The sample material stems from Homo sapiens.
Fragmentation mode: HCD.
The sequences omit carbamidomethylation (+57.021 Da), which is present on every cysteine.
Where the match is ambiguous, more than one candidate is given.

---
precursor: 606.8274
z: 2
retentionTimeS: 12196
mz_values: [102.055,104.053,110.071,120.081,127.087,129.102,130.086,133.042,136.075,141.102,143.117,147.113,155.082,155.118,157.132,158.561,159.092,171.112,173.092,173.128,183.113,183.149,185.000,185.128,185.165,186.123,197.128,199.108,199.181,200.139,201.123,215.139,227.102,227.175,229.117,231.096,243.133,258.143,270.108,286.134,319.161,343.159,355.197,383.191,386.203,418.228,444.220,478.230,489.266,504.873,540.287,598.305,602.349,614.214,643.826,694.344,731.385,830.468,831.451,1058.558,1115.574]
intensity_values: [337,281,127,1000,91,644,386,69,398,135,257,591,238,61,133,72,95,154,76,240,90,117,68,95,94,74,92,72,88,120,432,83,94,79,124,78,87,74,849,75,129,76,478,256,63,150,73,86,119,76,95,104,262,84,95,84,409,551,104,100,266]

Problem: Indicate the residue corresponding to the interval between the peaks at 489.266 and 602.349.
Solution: The spacing comes out at 113.083. That corresponds to leucine or isoleucine (L/I), residue mass 113.084.

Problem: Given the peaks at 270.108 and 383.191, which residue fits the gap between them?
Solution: It works out to 113.083, which fits leucine or isoleucine (L/I) (residue mass 113.084).

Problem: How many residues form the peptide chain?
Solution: It contains 12 residues.

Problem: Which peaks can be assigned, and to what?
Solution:
147.113  y1
319.161  y3
418.228  y4
489.266  y5
602.349  y6
731.385  y7
830.468  y8
1058.558  y10
155.082  b2
270.108  b3
383.191  b4
129.102  y1-H2O
130.086  y1-NH3
127.087  a2
355.197  a4
598.305  parent-NH3++
343.159  int. AVGD
102.055  E immonium

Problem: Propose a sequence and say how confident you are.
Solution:
- PGDIVEIAVGDK, probability 99%